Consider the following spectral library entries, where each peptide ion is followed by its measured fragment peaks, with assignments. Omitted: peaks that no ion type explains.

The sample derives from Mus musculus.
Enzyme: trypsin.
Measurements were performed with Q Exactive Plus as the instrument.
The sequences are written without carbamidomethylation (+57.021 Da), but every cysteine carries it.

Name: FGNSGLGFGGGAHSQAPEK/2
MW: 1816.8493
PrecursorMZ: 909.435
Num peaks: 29
129.102 14 y1-H2O
147.113 10 y1
205.097 12 b2
227.102 9 internal PE
258.145 10 y2-H2O
276.155 9 y2
319.138 13 b3
373.208 76 y3
444.245 23 y4
463.194 13 b5
559.249 18 b6-NH3
616.271 11 b7-NH3
621.794 14 y13^2+
659.334 32 y6
678.343 9 y14^2+
706.850 13 y15^2+
778.390 8 y7-H2O
796.405 26 y7
924.448 15 y9
981.475 20 y10
1038.494 78 y11
1159.524 12 b13
1185.566 28 y12
1224.581 11 y13-H2O
1242.589 100 y13
1355.670 15 y14
1374.617 10 b15
1412.702 17 y15
1445.665 31 b16
Reliability: very high, 99%

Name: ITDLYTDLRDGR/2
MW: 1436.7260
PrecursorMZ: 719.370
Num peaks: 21
112.087 7 immonium R-NH3
136.076 12 immonium Y
175.119 11 y1
187.145 10 a2
215.140 9 b2
232.140 100 y2
312.157 11 b3-H2O
330.166 31 b3
347.168 6 y3
385.221 6 internal DLR
498.252 5 y8^2+
554.791 62 y9^2+
599.324 10 y5-NH3
612.310 9 y10^2+
616.356 24 y5
662.831 16 y11^2+
710.368 18 parent-H2O^2+
815.397 20 y7-NH3
978.464 19 y8-NH3
995.483 7 y8
1206.595 53 b10
Reliability: very high, 99%

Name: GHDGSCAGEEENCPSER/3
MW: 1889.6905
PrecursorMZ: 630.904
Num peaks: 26
133.043 8 immonium C(cam)
175.119 22 y1
187.072 22 internal GE
195.088 10 b2
241.082 18 internal EE-H2O
244.628 11 y4^2+
259.092 16 internal EE
275.080 8 internal NC
304.162 7 y2
316.117 9 internal GEE
391.192 11 y3
436.153 6 b9^2+
471.219 6 y4-NH3
488.246 100 y4
596.186 9 b6-H2O
614.200 18 b6
648.279 34 y5
657.241 7 a7
685.238 31 b7
742.259 22 b8
762.319 58 y6
871.308 29 b9
873.360 7 y7-H2O
891.364 27 y7
1000.343 23 b10
1020.407 18 y8
Reliability: very high, 99%

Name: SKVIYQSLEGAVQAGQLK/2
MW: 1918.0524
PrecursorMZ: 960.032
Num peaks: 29
136.076 59 immonium Y
147.112 13 y1
171.114 17 internal AV
199.109 10 b2-NH3
216.134 57 b2
260.196 15 y2
297.192 33 b3-H2O
315.202 60 b3
341.256 14 internal KVI
376.222 10 internal VIY
379.160 11 internal YQS
428.286 47 b4
445.278 35 y4
516.316 32 y5
591.347 26 b5
644.374 37 y6
719.417 21 b6
743.442 27 y7
814.476 11 y8
871.502 55 y9
1000.549 66 y10
1048.572 12 b9
1113.626 30 y11
1200.656 95 y12
1311.697 32 y13-NH3
1328.718 42 y13
1474.783 15 b14
1491.774 100 y14
1604.841 48 y15
Reliability: very high, 99%

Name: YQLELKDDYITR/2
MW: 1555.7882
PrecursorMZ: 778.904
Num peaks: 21
136.076 100 immonium Y
175.119 19 y1
275.103 9 b2-NH3
276.166 6 y2
292.129 57 b2
405.215 17 b3
455.734 5 y7^2+
534.252 9 b4
552.316 19 y4
567.792 6 y9-H2O^2+
576.801 7 y9^2+
633.341 24 y10^2+
667.345 16 y5
688.860 12 y11-NH3^2+
697.370 11 y11^2+
769.900 6 parent-H2O^2+
782.368 26 y6
910.462 32 y7
1023.551 28 y8
1152.587 35 y9
1265.673 41 y10
Reliability: very high, 99%